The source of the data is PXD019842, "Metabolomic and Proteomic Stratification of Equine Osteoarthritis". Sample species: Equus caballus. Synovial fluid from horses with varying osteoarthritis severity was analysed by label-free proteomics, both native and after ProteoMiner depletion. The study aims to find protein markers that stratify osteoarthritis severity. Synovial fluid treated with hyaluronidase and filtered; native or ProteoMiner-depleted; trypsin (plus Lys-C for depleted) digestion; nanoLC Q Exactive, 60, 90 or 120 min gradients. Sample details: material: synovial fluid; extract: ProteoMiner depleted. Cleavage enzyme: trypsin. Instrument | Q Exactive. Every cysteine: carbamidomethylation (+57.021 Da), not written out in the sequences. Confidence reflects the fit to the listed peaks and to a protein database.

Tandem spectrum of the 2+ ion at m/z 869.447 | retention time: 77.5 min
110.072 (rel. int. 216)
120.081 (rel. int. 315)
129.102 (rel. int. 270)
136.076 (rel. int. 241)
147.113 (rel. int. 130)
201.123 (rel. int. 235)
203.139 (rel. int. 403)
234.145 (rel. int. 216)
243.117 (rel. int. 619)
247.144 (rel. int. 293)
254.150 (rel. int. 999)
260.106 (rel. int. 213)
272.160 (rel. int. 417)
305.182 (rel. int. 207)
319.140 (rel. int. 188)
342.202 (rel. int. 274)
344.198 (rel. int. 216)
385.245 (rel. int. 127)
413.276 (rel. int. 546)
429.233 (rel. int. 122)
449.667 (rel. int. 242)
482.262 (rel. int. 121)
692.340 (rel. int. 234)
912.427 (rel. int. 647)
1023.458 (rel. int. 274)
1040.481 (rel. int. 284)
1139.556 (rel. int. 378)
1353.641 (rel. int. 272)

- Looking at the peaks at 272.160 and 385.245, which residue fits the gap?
  A gap of 113.085 fits leucine or isoleucine (L/I), residue mass 113.084.

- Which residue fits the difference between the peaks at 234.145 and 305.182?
  The peaks are 71.037 apart, matching alanine (A) with residue mass 71.037.

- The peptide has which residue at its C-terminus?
  Lysine, i.e. K.

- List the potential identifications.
  1) ASLLDVVQGYMQQASK (confidence 0.99)

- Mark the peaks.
  129.10 y_1-H2O, 136.08 imm(Y), 147.11 y_1, 201.12 internal SL, 234.15 y_2, 254.15 b_3-H2O, 260.11 internal MQ, 272.16 b_3, 305.18 y_3, 342.20 internal LLD, 385.25 b_4, 429.23 internal SLLD, 482.26 b_5-H2O, 692.34 y_6, 912.43 y_8, 1023.46 y_9-NH3, 1040.48 y_9, 1139.56 y_10, 1353.64 y_12

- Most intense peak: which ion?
  Assignment for m/z 254.150: b_3-H2O, i.e. the first 3 residues (ASL), charge 1+ after loss of water.

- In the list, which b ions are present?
  b3 and b4.

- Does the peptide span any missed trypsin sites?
  No.

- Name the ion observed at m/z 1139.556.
  Peak at m/z 1139.556, assigned y_10: the last 10 residues (VQGYMQQASK), charge 1+.